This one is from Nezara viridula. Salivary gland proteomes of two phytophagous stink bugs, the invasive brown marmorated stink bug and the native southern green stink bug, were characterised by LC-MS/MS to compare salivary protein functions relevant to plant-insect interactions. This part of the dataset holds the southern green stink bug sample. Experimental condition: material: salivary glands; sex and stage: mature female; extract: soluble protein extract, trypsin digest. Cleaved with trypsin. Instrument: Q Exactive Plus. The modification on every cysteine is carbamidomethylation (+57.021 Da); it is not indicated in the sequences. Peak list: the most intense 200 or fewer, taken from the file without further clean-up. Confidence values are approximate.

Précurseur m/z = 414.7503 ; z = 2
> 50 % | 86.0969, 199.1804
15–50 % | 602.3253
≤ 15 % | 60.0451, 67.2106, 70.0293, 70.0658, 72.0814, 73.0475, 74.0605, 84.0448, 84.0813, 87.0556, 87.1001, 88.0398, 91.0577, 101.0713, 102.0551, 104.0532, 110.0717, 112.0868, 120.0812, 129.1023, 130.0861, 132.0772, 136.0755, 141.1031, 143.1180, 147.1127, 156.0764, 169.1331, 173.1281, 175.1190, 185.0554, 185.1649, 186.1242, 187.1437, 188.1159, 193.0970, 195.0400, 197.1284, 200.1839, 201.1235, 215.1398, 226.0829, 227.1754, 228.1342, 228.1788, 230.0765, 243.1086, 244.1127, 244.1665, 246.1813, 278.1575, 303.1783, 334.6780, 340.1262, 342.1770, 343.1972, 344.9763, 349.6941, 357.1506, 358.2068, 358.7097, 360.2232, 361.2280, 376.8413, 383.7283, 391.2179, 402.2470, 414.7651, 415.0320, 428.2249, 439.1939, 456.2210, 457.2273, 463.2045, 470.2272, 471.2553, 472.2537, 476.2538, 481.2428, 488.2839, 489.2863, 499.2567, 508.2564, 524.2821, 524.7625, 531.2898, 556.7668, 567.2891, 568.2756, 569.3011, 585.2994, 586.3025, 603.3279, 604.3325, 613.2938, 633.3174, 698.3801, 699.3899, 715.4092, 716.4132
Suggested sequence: LLNQNVK
Chance of being right: 99%
Other candidates: none close
Modifications: none | Precursor mass error: -0.5 ppm | Intensity explained: 84% | Organism: Nezara viridula | Stretches of unproven order: none
Interpreted peaks: 147.11 (y_1); 246.18 (y_2); 360.22 (y_3); 488.28 (y_4); 602.33 (y_5); 715.41 (y_6); 358.21 (y_6^2); 227.18 (b_2); 129.10 (y_1-H2O); 130.09 (y_1-NH3); 343.20 (y_3-NH3); 471.26 (y_4-NH3); 585.30 (y_5-NH3); 698.38 (y_6-NH3); 349.69 (y_6-NH3^2); 199.18 (a_2); 228.13 (int LN); 243.11 (int NQ); 342.18 (int QNV); 357.15 (int NQN); 456.22 (int NQNV); 72.08 (Imm-V); 84.04 (Imm-Q-NH3); 84.08 (Imm-K-NH3); 86.10 (Imm-L/I); 87.06 (Imm-N); 101.07 (Imm-Q); 87.10 (Imm-L/I M+1); 200.18 (a_2 M+1); 228.18 (b_2 M+1); 244.11 (int NQ M+1); 358.71 (y_6^2 M+1); 361.23 (y_3 M+1); 457.23 (int NQNV M+1); 489.29 (y_4 M+1); 586.30 (y_5-NH3 M+1); 603.33 (y_5 M+1); 604.33 (y_5 M+2); 699.39 (y_6-NH3 M+1); 716.41 (y_6 M+1)